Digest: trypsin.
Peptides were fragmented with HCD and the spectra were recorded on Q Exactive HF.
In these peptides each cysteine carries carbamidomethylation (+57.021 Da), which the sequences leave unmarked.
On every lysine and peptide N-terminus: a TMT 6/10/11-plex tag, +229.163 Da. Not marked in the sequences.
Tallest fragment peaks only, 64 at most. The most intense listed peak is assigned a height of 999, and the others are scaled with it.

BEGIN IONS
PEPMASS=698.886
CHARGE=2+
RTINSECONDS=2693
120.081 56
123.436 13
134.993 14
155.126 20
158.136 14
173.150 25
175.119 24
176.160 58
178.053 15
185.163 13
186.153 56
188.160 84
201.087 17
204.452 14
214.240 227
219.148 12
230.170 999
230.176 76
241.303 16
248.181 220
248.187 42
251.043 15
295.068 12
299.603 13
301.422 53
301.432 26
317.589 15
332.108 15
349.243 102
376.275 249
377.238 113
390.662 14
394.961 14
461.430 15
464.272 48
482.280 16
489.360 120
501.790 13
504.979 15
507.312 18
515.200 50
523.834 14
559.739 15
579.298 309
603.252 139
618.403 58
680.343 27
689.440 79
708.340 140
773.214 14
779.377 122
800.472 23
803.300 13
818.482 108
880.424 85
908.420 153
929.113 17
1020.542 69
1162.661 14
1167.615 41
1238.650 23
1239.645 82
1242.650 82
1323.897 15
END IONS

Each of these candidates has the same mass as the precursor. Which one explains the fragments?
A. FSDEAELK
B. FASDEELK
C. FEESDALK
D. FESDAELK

Answer: A

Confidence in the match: 90%
Peak assignments:
- 376.275: y1+
- 489.360: y2+
- 618.403: y3+
- 689.440: y4+
- 818.482: y5+
- 1020.542: y7+
- 377.238: b1+
- 464.272: b2+
- 579.298: b3+
- 708.340: b4+
- 779.377: b5+
- 908.420: b6+
- 800.472: y5-H2O+
- 349.243: a1+
- 680.343: a4+
- 880.424: a6+
- 332.108: int SDE
- 120.081: imm F
- 230.170: tag ion